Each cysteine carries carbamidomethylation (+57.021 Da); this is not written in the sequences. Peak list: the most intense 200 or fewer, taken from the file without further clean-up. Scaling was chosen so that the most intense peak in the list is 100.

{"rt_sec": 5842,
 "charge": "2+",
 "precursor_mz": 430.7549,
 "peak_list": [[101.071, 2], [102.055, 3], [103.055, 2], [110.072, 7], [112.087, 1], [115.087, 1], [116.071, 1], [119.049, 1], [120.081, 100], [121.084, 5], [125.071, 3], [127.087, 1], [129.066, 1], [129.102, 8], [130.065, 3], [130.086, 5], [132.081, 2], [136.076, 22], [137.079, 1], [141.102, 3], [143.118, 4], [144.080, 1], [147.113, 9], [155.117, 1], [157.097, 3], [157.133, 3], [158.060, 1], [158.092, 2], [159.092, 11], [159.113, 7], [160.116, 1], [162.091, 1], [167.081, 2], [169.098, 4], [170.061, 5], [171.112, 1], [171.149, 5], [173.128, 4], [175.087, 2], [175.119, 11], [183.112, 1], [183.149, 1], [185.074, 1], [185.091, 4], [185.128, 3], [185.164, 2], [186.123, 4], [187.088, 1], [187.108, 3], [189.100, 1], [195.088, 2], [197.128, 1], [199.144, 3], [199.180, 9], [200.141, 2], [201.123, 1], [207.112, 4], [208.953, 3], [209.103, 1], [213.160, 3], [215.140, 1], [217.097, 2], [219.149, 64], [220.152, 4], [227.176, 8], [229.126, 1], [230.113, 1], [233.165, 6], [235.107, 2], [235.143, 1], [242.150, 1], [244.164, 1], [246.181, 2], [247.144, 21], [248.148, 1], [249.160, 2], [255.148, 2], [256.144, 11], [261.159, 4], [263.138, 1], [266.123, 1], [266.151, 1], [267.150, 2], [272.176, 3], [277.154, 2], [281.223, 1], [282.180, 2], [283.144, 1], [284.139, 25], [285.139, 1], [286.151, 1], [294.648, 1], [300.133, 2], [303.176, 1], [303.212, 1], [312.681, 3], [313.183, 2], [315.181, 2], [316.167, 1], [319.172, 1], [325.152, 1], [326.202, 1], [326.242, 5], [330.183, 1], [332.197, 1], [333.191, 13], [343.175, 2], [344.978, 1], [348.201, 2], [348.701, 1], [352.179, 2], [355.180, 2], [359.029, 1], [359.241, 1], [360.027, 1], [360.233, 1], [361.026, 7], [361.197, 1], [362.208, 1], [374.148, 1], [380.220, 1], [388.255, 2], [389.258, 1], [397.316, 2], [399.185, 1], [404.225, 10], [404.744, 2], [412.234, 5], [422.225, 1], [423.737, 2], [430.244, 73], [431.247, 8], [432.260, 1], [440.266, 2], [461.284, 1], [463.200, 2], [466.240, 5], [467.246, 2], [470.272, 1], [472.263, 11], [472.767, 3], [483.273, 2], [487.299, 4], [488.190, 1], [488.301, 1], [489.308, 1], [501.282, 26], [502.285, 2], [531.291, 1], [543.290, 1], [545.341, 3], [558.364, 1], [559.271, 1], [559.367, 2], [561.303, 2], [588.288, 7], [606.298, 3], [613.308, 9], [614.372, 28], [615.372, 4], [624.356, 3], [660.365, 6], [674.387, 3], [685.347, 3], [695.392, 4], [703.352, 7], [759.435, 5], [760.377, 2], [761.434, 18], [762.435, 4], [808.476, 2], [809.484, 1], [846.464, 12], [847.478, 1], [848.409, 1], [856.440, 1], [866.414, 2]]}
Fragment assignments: 120.081 is imm F, 121.084 is imm F iso1, 129.102 is y1-H2O, 130.086 is y1-NH3, 141.102 is AP-CO internal, 147.113 is y1, 157.133 is LA-CO internal, 159.092 is imm W, 169.098 is AP internal, 185.128 is LA internal, 219.149 is a2, 220.152 is a2 iso1, 233.165 is FL-CO internal, 247.144 is b2, 248.148 is b2 iso1, 256.144 is PW-CO internal, 261.159 is FL internal, 282.180 is LAP internal, 284.139 is PW internal, 285.139 is PW internal iso1, 315.181 is y2-H2O, 316.167 is y2-NH3, 332.197 is FLA internal, 333.191 is y2, 412.234 is y3-H2O, 483.273 is y4-H2O, 501.282 is y4, 502.285 is y4 iso1, 614.372 is y5, 615.372 is y5 iso1, 761.434 is y6, 762.435 is y6 iso1
Peptide candidates:
  VFLAPWK, probability 0.99
Modified residues: none
Elemental formula: C45H65N9O8
Matched intensity: 47%
Source protein: Platelet endothelial cell adhesion molecule (Pecam1, Q08481)
Protein positions: 583-589
Protein's organism: Mus musculus
Precursor neutral mass: 859.495 Da
Order taken from the database: A4-P5
Further peaks fit a co-eluting peptide: NVGHNIYILAHQLAR, 4+, precursor 430.49. Ions: 175.119 is y1, 359.241 is y3, 487.299 is y4, 624.356 is y5, 695.392 is y6, 808.476 is y7

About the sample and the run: The specimen is from Mus musculus. Recorded for this sample: genotype: wild type; material: spleen; extract: integral membrane fraction (carbonate-extracted); time: adult. The protease used was trypsin.